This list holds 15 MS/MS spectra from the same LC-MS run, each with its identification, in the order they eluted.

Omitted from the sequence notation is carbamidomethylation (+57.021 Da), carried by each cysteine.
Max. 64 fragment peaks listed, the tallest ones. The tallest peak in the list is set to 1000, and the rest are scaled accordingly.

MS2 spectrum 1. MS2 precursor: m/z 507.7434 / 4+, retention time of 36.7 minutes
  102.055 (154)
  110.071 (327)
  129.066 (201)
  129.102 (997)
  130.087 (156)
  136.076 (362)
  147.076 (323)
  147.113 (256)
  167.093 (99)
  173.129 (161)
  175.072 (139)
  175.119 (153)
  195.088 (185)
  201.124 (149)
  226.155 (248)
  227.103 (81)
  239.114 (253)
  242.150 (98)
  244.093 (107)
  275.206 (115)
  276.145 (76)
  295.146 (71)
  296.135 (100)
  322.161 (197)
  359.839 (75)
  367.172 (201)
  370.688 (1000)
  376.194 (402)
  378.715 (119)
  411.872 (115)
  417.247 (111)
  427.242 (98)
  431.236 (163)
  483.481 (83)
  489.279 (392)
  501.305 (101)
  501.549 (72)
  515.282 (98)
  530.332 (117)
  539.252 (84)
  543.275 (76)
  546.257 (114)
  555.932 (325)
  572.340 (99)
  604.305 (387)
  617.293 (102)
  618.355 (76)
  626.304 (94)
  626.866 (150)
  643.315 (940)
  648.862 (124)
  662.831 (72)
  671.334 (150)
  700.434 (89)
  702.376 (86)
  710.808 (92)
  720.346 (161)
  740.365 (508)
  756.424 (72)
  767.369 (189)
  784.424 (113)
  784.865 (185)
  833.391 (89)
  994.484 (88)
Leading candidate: GVHGEHSDSKGGIYDISNR 90%
Chemical formula: C84H130N28O31 | Theoretical neutral mass: 2026.9457 Da | Bonds covered: 6 of 18 | Protein match: Arginine kinase (DPMN_045310, A0A9D4I1A3)
Assignments:
- imm(E), 102.055
- imm(H), 110.071
- a2, 129.102
- imm(Y), 136.076
- y1, 175.119
- b3-H2O, 276.145
- y3, 376.194
- y4, 489.279
- y5, 604.305
- y12++, 662.831
- y6, 767.369

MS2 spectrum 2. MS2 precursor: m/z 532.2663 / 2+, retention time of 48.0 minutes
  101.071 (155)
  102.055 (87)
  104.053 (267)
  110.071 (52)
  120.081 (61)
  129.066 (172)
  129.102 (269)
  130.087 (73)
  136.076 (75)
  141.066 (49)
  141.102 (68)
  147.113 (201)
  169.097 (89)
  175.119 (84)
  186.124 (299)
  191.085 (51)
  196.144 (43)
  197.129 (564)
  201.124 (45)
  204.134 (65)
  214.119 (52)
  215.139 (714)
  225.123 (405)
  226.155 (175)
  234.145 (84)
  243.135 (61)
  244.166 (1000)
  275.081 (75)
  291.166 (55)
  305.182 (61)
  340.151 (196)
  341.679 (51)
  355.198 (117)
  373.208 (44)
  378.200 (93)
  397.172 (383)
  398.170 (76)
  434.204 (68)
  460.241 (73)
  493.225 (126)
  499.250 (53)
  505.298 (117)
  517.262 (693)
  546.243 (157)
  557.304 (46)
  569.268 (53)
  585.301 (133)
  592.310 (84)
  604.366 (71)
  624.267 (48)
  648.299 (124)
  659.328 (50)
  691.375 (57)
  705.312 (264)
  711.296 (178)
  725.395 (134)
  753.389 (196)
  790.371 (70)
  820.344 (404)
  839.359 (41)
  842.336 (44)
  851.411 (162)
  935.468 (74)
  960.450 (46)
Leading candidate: GADDTVSLASK 90%
Chemical formula: C43H74N12O19 | Theoretical neutral mass: 1062.5193 Da | Bonds covered: 6 of 10 | Protein match: 18 kDa Sin3-associated polypeptide (DPMN_042696, A0A9D4HX49)
Assignments:
- a2, 101.071
- b2, 129.066
- y1-H2O, 129.102
- y1-NH3, 130.087
- y1, 147.113
- y2, 234.145
- y3, 305.182
- y5, 505.298
- y6, 604.366
- y9, 935.468

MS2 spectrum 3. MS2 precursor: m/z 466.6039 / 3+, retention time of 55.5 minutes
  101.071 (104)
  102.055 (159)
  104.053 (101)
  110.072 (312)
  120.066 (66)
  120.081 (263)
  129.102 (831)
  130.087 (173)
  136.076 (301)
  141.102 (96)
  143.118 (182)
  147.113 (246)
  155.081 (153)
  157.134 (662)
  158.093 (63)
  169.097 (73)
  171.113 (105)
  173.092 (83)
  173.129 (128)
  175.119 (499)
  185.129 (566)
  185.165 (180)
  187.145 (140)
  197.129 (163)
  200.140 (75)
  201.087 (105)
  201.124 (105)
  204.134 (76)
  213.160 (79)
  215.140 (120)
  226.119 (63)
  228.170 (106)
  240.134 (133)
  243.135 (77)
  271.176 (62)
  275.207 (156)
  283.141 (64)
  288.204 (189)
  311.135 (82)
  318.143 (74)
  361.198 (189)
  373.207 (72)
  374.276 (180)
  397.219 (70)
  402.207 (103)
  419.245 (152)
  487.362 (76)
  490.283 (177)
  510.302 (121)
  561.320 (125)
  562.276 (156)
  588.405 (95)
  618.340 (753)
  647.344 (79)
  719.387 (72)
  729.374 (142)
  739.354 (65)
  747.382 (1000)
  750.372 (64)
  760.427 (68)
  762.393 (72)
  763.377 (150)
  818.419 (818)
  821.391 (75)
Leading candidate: [Gln->pyro-Glu]-QALEKEGATIVKK 90%
Chemical formula: C62H108N16O20 | Theoretical neutral mass: 1396.7926 Da | Bonds covered: 6 of 12 | Protein match: Sterol carrier protein 2 (DPMN_105058, A0A9D4HAW7)
Assignments:
- imm(Q), 101.071
- imm(E), 102.055
- y1-H2O, 129.102
- y1-NH3, 130.087
- y1, 147.113
- a2, 155.081
- y2, 275.207
- y3, 374.276
- y4, 487.362
- y5, 588.405
- b7, 739.354

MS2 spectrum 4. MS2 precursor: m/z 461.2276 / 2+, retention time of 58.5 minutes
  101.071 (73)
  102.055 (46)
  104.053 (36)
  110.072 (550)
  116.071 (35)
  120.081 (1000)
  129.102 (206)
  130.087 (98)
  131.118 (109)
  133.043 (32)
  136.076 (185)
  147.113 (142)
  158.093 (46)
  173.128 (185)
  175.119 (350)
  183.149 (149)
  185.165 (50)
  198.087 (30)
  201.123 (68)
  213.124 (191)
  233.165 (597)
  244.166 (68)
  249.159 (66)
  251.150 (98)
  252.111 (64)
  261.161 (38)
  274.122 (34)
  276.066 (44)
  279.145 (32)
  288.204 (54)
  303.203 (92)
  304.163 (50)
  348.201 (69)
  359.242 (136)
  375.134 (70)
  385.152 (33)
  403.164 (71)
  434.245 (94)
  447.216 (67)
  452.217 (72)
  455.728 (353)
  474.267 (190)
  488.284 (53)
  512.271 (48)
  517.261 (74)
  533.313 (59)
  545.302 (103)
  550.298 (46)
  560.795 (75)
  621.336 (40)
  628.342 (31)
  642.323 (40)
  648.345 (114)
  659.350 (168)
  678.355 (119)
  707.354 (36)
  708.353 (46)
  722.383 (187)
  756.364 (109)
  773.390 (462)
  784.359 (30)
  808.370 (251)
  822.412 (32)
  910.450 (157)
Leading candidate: ICDVMGVK 90%
Chemical formula: C38H68N10O12S2 | Theoretical neutral mass: 920.4460 Da | Bonds covered: 6 of 7 | Protein match: Alanine--glyoxylate aminotransferase (DPMN_090540, A0A9D4KY91)
Assignments:
- imm(M), 104.053
- y1-H2O, 129.102
- y1-NH3, 130.087
- imm(C(cam)), 133.043
- y1, 147.113
- b2, 274.122
- y3, 303.203
- y4, 434.245
- y5, 533.313
- y6, 648.345
- y7, 808.370

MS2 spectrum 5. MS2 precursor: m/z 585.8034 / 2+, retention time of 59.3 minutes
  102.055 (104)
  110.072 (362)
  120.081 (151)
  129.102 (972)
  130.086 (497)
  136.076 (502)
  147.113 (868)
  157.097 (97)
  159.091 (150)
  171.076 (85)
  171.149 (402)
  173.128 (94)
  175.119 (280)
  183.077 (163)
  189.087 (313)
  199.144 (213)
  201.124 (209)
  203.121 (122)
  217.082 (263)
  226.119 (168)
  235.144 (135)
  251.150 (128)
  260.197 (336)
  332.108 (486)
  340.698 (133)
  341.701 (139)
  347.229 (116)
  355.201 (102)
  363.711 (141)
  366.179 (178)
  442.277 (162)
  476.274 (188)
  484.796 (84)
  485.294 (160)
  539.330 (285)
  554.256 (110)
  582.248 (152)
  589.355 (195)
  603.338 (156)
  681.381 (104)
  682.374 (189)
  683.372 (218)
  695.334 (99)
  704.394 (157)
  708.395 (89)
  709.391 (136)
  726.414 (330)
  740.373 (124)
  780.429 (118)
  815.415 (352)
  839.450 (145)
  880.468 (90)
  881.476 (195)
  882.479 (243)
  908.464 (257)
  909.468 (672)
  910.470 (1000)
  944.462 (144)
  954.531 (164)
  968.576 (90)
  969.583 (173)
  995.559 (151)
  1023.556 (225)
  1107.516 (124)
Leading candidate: SEDIHIESLK 99%
Chemical formula: C50H83N13O19 | Theoretical neutral mass: 1169.5928 Da | Bonds covered: 8 of 9 | Protein match: Glucose-methanol-choline oxidoreductase N-terminal domain-containing protein (DPMN_082833, A0A9D4BAI2)
Assignments:
- imm(E), 102.055
- imm(H), 110.072
- y1-H2O, 129.102
- y1-NH3, 130.086
- y1, 147.113
- a2, 189.087
- b2, 217.082
- y2, 260.197
- b3, 332.108
- y3, 347.229
- y6-NH3++, 355.201
- y6++, 363.711
- internal DIH, 366.179
- y4, 476.274
- a5, 554.256
- b5, 582.248
- y5, 589.355
- b6, 695.334
- y6-NH3, 709.391
- y6, 726.414
- y8, 954.531

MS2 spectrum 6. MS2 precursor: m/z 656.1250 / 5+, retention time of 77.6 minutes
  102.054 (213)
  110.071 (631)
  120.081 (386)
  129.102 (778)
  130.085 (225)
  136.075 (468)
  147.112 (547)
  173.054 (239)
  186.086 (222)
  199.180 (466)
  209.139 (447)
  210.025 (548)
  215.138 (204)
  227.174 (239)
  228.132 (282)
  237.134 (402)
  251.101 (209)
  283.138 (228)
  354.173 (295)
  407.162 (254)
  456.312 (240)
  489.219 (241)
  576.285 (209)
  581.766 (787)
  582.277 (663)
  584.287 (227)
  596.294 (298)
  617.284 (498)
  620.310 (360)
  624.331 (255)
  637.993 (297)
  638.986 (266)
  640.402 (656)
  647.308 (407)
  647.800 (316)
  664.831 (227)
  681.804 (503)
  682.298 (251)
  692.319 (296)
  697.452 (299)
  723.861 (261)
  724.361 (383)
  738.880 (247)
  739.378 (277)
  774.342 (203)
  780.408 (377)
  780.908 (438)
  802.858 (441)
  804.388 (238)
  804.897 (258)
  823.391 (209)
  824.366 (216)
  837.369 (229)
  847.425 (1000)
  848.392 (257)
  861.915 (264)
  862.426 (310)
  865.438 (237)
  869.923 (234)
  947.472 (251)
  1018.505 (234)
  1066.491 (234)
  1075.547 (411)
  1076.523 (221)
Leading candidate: HGPDIRADDANAEGQGILTQQAATHIYASQK 90%
Chemical formula: C138H218N44O49 | Theoretical neutral mass: 3275.5919 Da | Bonds covered: 12 of 30 | Protein match: Uncharacterized protein (DPMN_074710, A0A9D3YKC3)
Assignments:
- imm(E), 102.054
- imm(H), 110.071
- y1-H2O, 129.102
- y1-NH3, 130.085
- imm(Y), 136.075
- y1, 147.112
- b4, 407.162
- b9++, 489.219
- b11++, 581.766
- y5, 596.294
- b12++, 617.284
- y12-NH3++, 664.831
- b13++, 681.804
- y13++, 723.861
- y13++ isotope, 724.361
- b15++, 774.342
- y14++, 780.408
- y14++ isotope, 780.908
- b16++, 802.858
- b8, 862.426

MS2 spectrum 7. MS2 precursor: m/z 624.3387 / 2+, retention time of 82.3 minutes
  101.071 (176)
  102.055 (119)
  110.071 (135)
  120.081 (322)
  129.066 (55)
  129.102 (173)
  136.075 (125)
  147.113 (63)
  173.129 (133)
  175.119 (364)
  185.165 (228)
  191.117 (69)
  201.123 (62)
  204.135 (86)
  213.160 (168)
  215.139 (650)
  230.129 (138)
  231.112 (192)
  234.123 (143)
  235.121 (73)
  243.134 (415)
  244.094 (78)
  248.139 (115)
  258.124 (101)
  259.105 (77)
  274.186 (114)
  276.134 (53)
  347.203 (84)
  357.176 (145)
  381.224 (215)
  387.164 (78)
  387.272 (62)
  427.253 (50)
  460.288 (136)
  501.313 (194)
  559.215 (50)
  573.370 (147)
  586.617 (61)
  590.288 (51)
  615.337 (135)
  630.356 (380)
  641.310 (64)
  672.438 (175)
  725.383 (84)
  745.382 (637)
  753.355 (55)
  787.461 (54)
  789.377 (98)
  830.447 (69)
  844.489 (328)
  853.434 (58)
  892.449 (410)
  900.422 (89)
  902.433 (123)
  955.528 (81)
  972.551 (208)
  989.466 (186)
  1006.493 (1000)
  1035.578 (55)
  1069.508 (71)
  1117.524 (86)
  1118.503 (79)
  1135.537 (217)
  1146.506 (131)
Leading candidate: QFQGDVILTAR 99%
Chemical formula: C55H90N16O17 | Theoretical neutral mass: 1246.6670 Da | Bonds covered: 8 of 10
Assignments:
- a1, 101.071
- imm(F), 120.081
- y1, 175.119
- a2, 248.139
- b2-H2O, 258.124
- b2-NH3, 259.105
- b2, 276.134
- y3, 347.203
- b3-NH3, 387.164
- y4, 460.288
- b5-NH3, 559.215
- y5, 573.370
- parent-H2O++, 615.337
- y6, 672.438
- y7, 787.461
- y8, 844.489
- y9-NH3, 955.528
- y9, 972.551

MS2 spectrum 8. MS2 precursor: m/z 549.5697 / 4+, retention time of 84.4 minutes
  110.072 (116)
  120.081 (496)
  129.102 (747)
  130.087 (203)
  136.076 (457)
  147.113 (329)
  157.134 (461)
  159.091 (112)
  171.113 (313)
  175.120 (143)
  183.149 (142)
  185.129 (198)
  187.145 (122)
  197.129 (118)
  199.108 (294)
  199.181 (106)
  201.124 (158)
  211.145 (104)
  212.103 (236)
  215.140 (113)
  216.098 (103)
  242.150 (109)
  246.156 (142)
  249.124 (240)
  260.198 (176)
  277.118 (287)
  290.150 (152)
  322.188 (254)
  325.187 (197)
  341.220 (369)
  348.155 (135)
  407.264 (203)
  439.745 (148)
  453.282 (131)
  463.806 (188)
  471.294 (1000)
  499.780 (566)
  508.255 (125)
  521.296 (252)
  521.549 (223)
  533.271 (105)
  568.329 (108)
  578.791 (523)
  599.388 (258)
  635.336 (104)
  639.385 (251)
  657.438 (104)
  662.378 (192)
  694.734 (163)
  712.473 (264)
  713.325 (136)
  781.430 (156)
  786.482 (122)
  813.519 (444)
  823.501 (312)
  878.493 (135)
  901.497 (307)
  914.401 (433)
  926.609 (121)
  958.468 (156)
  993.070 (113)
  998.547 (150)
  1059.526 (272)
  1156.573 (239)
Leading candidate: LPTNVRPVNYDITLKPNLK 99%
Chemical formula: C100H167N27O28 | Theoretical neutral mass: 2194.2474 Da | Bonds covered: 9 of 18 | Protein match: Aminopeptidase (DPMN_188354, A0A9D4DQQ9)
Assignments:
- y1-H2O, 129.102
- y1-NH3, 130.087
- imm(Y), 136.076
- y1, 147.113
- a2, 183.149
- b2, 211.145
- y2, 260.198
- internal PNL, 325.187
- y7++, 407.264
- y4-H2O, 453.282
- y8++, 463.806
- y4, 471.294
- y18++++, 521.296
- y18++++ isotope, 521.549
- y5, 599.388
- b11++, 635.336
- y17+++, 662.378
- y18+++, 694.734
- y6, 712.473
- y7, 813.519
- y8, 926.609
- y17++, 993.070

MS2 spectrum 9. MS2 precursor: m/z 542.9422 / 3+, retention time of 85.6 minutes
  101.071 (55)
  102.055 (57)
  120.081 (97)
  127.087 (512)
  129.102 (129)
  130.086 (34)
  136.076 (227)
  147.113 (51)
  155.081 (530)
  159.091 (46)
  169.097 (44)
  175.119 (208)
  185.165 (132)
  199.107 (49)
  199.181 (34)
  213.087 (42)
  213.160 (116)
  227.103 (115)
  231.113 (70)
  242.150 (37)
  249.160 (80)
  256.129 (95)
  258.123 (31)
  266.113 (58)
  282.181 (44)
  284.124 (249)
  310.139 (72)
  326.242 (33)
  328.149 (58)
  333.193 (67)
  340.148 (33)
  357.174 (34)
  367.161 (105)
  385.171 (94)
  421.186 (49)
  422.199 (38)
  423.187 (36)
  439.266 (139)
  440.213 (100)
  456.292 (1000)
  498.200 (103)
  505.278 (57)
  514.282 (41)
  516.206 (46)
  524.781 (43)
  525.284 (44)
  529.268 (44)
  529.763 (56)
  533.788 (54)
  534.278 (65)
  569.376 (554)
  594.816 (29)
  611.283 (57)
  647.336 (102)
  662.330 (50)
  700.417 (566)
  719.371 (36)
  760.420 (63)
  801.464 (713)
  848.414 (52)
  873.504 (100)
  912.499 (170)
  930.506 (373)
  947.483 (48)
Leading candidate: QFYIQVEKEEWK 90%
Chemical formula: C77H111N17O22 | Theoretical neutral mass: 1625.8090 Da | Bonds covered: 6 of 11 | Protein match: RNA helicase (DPMN_140832, A0A9D4G8B3)
Assignments:
- a1, 101.071
- imm(E), 102.055
- imm(F), 120.081
- y1-H2O, 129.102
- y1-NH3, 130.086
- imm(Y), 136.076
- y1, 147.113
- imm(W), 159.091
- b2-H2O, 258.123
- y2, 333.193
- b3-H2O, 421.186
- y8-H2O++, 529.268
- y8-NH3++, 529.763
- y9++, 594.816
- b5-H2O, 662.330
- y5, 719.371
- y6, 848.414
- y7, 947.483
Another precursor seems to contribute: GPETMIPAIR/2 at m/z 542.79, with b2 155.081, y1 175.119, b3 284.124, b4 385.171, y4 456.292, y5 569.376, y6 700.417, y7 801.464, y8 930.506

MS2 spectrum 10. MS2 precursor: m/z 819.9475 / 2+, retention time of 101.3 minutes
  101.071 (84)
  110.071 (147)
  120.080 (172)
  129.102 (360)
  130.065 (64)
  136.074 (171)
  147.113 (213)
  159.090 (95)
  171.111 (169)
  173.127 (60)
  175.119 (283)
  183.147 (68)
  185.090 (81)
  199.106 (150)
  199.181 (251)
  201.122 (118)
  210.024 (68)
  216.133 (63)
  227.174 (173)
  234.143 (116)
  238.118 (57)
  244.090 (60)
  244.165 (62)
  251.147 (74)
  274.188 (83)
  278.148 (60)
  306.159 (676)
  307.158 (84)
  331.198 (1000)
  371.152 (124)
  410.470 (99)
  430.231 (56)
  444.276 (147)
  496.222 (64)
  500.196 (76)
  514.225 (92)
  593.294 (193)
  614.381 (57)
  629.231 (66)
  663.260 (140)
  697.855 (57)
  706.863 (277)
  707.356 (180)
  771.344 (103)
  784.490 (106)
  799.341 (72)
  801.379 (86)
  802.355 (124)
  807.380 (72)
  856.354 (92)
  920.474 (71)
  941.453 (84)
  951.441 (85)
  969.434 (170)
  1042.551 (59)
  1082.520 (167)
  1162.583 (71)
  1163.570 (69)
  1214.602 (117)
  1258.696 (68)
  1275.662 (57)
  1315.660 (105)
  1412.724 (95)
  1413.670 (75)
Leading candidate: ILPTGDEEGIGIIPSK 99%
Chemical formula: C73H123N17O25 | Theoretical neutral mass: 1637.8876 Da | Bonds covered: 11 of 15 | Protein match: Uncharacterized protein (DPMN_134997, A0A9D4JFD7)
Assignments:
- y1-H2O, 129.102
- y1, 147.113
- a2, 199.181
- y2-H2O, 216.133
- b2, 227.174
- y2, 234.143
- y3, 331.198
- internal PTGD, 371.152
- y4, 444.276
- internal PTGDE, 500.196
- y6, 614.381
- y14-H2O++, 697.855
- y14++, 706.863
- y8, 784.490
- y10, 1042.551
- b11, 1082.520
- y12, 1214.602
- y13, 1315.660
- y14, 1412.724

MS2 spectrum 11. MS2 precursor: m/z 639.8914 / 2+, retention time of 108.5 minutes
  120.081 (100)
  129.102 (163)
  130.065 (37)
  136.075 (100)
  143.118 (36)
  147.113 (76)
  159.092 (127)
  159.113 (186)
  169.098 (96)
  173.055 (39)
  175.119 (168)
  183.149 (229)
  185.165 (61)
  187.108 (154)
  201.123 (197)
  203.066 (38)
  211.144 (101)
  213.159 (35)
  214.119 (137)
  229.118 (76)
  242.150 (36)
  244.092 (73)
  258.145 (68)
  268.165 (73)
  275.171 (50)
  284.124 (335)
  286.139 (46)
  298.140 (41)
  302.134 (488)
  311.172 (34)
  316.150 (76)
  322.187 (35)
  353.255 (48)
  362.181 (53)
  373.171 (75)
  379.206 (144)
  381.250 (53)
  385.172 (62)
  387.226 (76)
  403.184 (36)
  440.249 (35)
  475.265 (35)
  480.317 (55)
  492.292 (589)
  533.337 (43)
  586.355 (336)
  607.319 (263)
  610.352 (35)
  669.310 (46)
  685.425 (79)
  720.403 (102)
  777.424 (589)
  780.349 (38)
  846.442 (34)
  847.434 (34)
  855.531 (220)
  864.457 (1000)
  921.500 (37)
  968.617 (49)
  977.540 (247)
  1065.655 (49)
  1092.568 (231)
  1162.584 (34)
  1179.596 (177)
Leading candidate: VNPLGLVPTIQK 90%
Chemical formula: C59H103N15O16 | Theoretical neutral mass: 1277.7707 Da | Bonds covered: 7 of 11 | Protein match: Glutathione S-transferase omega (DPMN_173257, A0A9D4E335)
Assignments:
- y1-H2O, 129.102
- y1, 147.113
- b2, 214.119
- y2-NH3, 258.145
- y2, 275.171
- b3, 311.172
- y10++, 533.337
- y5, 586.355
- y6, 685.425
- y8, 855.531
- y9, 968.617

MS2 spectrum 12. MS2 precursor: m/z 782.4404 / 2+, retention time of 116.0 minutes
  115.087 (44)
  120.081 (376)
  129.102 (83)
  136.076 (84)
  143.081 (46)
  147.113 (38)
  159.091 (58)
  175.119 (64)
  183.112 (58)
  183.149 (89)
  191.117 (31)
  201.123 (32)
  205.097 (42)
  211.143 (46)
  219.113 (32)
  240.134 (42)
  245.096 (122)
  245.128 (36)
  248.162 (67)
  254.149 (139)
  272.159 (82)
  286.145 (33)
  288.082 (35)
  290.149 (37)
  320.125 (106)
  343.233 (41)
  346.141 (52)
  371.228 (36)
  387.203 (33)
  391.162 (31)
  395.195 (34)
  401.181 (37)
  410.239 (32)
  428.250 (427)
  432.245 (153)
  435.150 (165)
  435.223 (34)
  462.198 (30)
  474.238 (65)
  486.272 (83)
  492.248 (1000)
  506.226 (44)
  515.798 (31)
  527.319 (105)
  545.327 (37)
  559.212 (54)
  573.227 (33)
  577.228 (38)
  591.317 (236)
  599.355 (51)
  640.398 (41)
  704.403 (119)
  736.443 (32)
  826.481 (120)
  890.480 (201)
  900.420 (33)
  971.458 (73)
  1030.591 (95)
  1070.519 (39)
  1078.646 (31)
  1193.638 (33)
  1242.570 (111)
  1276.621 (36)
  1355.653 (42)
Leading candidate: VTAVYPAAFVIPSTK 99%
Chemical formula: C75H118N16O20 | Theoretical neutral mass: 1562.8708 Da | Bonds covered: 8 of 14 | Protein match: glycine dehydrogenase (aminomethyl-transferring) (DPMN_105065, A0A9D4HCN5)
Assignments:
- imm(F), 120.081
- y1-H2O, 129.102
- imm(Y), 136.076
- y1, 147.113
- b2-H2O, 183.112
- b2, 201.123
- internal PAA, 240.134
- y2, 248.162
- b3-H2O, 254.149
- b3, 272.159
- internal AAF, 290.149
- a4, 343.233
- b4, 371.228
- internal PAAF, 387.203
- y4, 432.245
- internal TAVY, 435.223
- internal PAAFV, 486.272
- y10++, 515.798
- y5-H2O, 527.319
- y5, 545.327
- internal PAAFVI, 599.355
- y10, 1030.591

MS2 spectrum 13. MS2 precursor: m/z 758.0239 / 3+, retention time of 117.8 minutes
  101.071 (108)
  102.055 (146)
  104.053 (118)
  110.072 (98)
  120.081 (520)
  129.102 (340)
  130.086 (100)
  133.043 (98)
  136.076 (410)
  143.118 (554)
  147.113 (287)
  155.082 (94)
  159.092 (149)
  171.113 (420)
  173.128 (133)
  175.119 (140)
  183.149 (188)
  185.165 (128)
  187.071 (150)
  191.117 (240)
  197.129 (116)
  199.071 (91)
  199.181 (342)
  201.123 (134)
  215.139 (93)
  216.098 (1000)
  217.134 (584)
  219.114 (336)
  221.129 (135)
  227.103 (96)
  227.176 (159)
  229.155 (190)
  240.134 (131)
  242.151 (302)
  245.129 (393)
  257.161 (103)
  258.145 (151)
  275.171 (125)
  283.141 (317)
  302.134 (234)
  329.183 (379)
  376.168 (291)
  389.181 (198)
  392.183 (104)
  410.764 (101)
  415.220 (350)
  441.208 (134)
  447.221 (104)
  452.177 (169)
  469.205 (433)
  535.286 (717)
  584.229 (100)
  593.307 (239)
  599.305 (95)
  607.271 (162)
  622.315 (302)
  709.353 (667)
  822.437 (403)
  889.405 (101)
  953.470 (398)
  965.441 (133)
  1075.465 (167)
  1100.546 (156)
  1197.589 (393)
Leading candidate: TNLYDPGQGEPFMISSPYQK 99%
Chemical formula: C102H150N24O33S | Theoretical neutral mass: 2271.0518 Da | Bonds covered: 13 of 19 | Protein match: Sulfatase N-terminal domain-containing protein (DPMN_099972, A0A9D4LFW4)
Assignments:
- imm(Q), 101.071
- imm(E), 102.055
- imm(M), 104.053
- imm(F), 120.081
- y1-H2O, 129.102
- y1-NH3, 130.086
- imm(Y), 136.076
- y1, 147.113
- internal PG, 155.082
- internal IS-CO, 173.128
- internal GE, 187.071
- b2-NH3, 199.071
- internal IS, 201.123
- b2, 216.098
- internal PF-CO, 217.134
- internal EP, 227.103
- internal PF, 245.129
- y2-H2O, 257.161
- y2-NH3, 258.145
- y2, 275.171
- internal PGQ, 283.141
- b3, 329.183
- internal PFM, 376.168
- internal PYQ, 389.181
- internal LYD, 392.183
- internal PGQGE, 469.205
- y4, 535.286
- y10++, 599.305
- b5, 607.271
- y5, 622.315
- y6, 709.353
- y7, 822.437
- b8, 889.405
- y8, 953.470
- b10, 1075.465
- y9, 1100.546
- y10, 1197.589

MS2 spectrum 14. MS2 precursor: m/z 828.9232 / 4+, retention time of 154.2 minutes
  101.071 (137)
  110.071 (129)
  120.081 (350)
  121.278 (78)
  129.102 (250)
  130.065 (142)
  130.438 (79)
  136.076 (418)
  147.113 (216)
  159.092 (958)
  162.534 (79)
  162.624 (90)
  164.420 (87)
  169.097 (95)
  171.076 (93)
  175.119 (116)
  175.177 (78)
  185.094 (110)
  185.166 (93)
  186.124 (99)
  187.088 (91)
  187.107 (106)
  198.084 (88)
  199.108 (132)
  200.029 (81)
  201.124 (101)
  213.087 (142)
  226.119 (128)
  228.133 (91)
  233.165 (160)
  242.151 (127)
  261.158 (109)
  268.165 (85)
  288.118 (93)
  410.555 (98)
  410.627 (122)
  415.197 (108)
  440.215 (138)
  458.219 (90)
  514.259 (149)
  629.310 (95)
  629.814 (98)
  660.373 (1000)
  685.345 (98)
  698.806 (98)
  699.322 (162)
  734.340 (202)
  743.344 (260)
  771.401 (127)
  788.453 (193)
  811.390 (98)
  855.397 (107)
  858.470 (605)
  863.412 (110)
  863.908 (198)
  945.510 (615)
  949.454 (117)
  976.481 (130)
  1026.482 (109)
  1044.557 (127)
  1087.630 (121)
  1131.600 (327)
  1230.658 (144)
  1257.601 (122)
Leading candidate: QSPMFNHLSGVSEAIGALGWVSVSPTPGPYVK 90%
Chemical formula: C151H230N38O44S | Theoretical neutral mass: 3311.6649 Da | Bonds covered: 9 of 31 | Protein match: CAP N-terminal domain-containing protein (DPMN_070863, A0A9D3Z251)
Assignments:
- a1, 101.071
- imm(H), 110.071
- imm(F), 120.081
- y1-H2O, 129.102
- imm(Y), 136.076
- y1, 147.113
- imm(W), 159.092
- internal VS-H2O, 169.097
- internal SP, 185.094
- internal VS, 187.107
- b2-H2O, 198.084
- internal PT, 199.108
- internal LS, 201.124
- internal AIG, 242.151
- internal SEA, 288.118
- internal PGPY, 415.197
- y6, 660.373
- b13-H2O++, 698.806
- b13-NH3++, 699.322
- b14-H2O++, 734.340
- b14++, 743.344
- b17-NH3++, 855.397
- y8, 858.470
- b17++, 863.908
- y9, 945.510
- y10, 1044.557
- y11, 1131.600
- y12, 1230.658

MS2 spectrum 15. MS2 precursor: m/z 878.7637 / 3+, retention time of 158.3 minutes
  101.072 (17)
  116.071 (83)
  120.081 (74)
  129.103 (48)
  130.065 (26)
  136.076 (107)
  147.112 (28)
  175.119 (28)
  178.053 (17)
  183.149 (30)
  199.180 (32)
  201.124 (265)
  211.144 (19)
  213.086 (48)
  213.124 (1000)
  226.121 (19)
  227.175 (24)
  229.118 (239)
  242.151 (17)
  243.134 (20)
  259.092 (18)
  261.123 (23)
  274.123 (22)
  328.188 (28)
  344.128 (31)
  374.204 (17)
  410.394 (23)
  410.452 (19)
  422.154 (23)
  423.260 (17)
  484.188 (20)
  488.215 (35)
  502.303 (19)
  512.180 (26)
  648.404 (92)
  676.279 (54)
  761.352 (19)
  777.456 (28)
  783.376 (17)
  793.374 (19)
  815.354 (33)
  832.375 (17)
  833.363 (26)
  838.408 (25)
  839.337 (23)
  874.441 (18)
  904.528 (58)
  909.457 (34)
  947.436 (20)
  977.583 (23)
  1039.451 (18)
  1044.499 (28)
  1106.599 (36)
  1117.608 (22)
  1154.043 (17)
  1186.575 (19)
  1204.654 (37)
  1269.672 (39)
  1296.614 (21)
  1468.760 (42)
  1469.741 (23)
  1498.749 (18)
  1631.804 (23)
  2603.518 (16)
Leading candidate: DLVPDMANFYAQYESIEPYLKK 90%
Chemical formula: C122H180N26O37S | Theoretical neutral mass: 2633.2723 Da | Bonds covered: 10 of 21 | Protein match: Succinate dehydrogenase [ubiquinone] iron-sulfur subunit, mitochondrial (DPMN_124049, A0A9D4JRV0)
Assignments:
- imm(Q), 101.072
- imm(F), 120.081
- y1-H2O, 129.103
- imm(Y), 136.076
- y1, 147.112
- a2, 201.124
- b2, 229.118
- b3, 328.188
- internal PDM, 344.128
- internal PYL, 374.204
- internal PYLK, 502.303
- y5, 648.404
- y6, 777.456
- y8, 977.583
- y9, 1106.599
- y19++, 1154.043
- y10, 1269.672
- y12, 1468.760
- y13, 1631.804

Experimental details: The material is from Dreissena rostriformis bugensis. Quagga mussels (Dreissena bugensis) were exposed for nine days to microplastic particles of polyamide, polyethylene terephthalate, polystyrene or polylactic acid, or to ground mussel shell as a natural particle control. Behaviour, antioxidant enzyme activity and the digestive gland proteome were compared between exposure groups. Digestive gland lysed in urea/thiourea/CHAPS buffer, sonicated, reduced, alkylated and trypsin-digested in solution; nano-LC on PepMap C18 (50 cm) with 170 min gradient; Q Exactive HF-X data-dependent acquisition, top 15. Experimental condition: material: digestive gland. The sample was digested using trypsin. Recorded on Q Exactive HF-X.